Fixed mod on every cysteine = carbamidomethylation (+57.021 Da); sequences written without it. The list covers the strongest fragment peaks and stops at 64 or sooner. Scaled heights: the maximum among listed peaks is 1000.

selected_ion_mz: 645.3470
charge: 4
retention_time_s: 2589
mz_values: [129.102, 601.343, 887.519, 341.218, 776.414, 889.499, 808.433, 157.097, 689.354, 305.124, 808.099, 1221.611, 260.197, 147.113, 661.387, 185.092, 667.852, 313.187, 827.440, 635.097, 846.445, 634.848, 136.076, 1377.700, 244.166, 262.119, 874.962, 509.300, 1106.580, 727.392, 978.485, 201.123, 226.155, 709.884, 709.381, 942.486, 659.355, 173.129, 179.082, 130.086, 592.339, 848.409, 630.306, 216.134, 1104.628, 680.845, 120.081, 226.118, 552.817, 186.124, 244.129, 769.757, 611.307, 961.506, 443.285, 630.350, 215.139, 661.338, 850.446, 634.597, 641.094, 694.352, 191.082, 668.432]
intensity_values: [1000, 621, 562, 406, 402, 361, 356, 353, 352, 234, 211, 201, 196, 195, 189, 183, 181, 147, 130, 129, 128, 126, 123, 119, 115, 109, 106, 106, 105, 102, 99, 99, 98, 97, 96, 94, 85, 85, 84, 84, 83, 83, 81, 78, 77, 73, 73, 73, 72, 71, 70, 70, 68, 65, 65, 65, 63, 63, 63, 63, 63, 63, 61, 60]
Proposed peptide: [+43.0058]-LDKIRYESLTDPSKLDSGKELK
Certainty: 0.99
Modified residues: carbamylation on the N-terminus | Elemental formula: C112H188N30O39 | Theoretical neutral mass: 2577.3650 Da | Error: -2.4 ppm | Explained intensity: 61% | Neutral mass: 2577.359 Da | Stretches of unproven order: K3-E7, S8-L9, T10-D11, S17-E20
Matched peaks:
* 147.113 = y1
* 260.197 = y2
* 661.387 = y6
* 776.414 = y7
* 889.499 = y8
* 509.300 = y9(2+)
* 1104.628 = y10
* 552.817 = y10(2+)
* 601.343 = y11(2+)
* 709.381 = y13(2+)
* 769.757 = y20(3+)
* 808.099 = y21(3+)
* 157.097 = b1
* 961.506 = b7
* 1377.700 = b11
* 689.354 = b11(2+)
* 130.086 = y1-NH3
* 592.339 = y11-H2O(2+)
* 680.845 = b11-NH3(2+)
* 129.102 = a1
* 244.129 = a2
* 641.094 = parent-NH3(4+)
* 173.129 = int SL-CO
* 185.092 = int PS
* 186.124 = int GK
* 201.123 = int SL
* 215.139 = int LT
* 216.134 = int SK
* 313.187 = int PSK
* 136.076 = imm. Y
* 709.884 = y13(2+) iso1
* 808.433 = y21(3+) iso1

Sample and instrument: Source species: Homo sapiens. Experimental condition: clinical group: histologically normal; time: adult; material: natural killer cells; extract: basic reversed-phase peptide fractionation; method: basic reversed-phase fractionation, LTQ Orbitrap Elite; fraction: 03. The fragments were produced by HCD.